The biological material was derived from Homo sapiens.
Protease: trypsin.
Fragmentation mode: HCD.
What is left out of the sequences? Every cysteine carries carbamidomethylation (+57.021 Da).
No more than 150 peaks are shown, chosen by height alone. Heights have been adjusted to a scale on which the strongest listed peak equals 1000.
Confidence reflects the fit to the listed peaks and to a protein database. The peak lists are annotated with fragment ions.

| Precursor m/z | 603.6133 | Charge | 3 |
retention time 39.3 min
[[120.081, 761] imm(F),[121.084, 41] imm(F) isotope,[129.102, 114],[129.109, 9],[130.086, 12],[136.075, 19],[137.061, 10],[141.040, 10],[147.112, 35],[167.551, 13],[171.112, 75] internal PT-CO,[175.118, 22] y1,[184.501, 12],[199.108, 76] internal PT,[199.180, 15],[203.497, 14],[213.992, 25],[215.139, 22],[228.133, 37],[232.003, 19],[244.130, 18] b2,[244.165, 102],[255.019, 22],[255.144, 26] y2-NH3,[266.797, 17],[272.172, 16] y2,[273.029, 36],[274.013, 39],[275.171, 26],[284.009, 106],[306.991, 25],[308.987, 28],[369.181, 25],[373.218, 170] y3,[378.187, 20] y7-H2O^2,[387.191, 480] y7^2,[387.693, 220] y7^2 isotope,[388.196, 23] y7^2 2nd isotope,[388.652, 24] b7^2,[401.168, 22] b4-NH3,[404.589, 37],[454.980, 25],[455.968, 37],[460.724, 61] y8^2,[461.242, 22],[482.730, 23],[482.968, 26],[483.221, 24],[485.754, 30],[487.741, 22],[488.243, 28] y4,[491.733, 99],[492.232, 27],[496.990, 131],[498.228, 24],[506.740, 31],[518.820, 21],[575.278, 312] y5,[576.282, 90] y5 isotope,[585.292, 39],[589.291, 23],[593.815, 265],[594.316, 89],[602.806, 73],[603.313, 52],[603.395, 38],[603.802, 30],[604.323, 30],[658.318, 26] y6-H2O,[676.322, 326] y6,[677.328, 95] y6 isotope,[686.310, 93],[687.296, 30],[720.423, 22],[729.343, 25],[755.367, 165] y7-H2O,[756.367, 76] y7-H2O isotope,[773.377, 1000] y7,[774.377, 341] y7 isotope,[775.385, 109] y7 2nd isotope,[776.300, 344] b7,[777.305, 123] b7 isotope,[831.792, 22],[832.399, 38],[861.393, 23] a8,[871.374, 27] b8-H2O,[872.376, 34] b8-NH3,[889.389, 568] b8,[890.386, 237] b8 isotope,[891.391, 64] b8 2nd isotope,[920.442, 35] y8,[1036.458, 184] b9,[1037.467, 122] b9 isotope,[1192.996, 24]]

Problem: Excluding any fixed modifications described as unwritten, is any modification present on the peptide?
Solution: Yes. Modification(s): deamidation on N2.

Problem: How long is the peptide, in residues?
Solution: Peptide length = 16 residues.

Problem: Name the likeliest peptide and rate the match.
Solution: KN(deam)SSQDDLFPTSDTPR (prob. 95%)

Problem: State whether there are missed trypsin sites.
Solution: 1; cleavage was missed after K1.

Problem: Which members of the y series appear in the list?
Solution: y1, y2, y3, y4, y5, y6, y7 and y8.

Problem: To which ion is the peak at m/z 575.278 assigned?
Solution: You are looking at y5 at m/z 575.278, which corresponds to the last 5 residues (SDTPR), charge 1+.